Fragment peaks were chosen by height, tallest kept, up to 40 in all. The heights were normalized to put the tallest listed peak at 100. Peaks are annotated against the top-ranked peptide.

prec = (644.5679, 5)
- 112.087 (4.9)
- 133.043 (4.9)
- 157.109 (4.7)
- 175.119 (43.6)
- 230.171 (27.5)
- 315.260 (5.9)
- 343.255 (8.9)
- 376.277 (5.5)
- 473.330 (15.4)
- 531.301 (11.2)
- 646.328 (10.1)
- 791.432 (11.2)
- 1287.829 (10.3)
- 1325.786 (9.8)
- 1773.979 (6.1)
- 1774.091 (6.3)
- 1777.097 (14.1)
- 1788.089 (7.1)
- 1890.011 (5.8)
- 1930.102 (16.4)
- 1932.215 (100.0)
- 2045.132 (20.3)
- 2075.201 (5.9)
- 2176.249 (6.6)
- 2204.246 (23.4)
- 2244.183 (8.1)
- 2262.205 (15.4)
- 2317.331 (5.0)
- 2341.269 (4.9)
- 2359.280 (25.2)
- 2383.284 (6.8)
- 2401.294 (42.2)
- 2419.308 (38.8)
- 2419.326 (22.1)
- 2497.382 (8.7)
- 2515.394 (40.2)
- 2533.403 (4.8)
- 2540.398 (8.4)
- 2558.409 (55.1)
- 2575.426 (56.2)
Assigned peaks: 376.277 -> y1 +K[+229.1629], 473.330 -> y2 +P, 2262.205 -> y17, 1788.089 -> b10, 2075.201 -> b13 +EAS, 2204.246 -> b14 +E, 2317.331 -> b15 +L, 2244.183 -> y17-H2O, 2176.249 -> a14, 133.043 -> imm. C(cam), 230.171 -> cleaved tag
Peptide candidates:
- [+229.1629]-K[+229.1629]LQELSSK[+229.1629]ADEASELAC[+57.0215]PTPK[+229.1629] - 85%
- other - 15%
PTMs: a TMT 6/10/11-plex tag on the N-terminus, a TMT 6/10/11-plex tag on K1, a TMT 6/10/11-plex tag on K8, carbamidomethylation on C17 and a TMT 6/10/11-plex tag on K21
Theoretical neutral mass: 3217.8040 Da
Error: -0.3 ppm
Explained intensity: 17%
Bonds covered: 7 of 20
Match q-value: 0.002
Source protein: Fatty acid synthase (FASN, P49327)
Location: 2186-2206
Organism: Homo sapiens

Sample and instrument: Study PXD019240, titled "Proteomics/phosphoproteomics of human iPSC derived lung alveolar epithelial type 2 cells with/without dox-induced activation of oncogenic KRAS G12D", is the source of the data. Sampled organism(s): Homo sapiens. Sample details: strain: iPSC line with NKX2-1 GFP and SFTPC tdTomato reporters; material: iPSC-derived alveolar epithelial type 2 cells; genotype: doxycycline-inducible KRAS G12D in AAVS1; extract: whole proteome; tmt mix: doxycycline vs vehicle. The protease here was trypsin. The measurements were made on Q Exactive HF-X. Charge deconvolution was applied to those fragments whose charge was readable.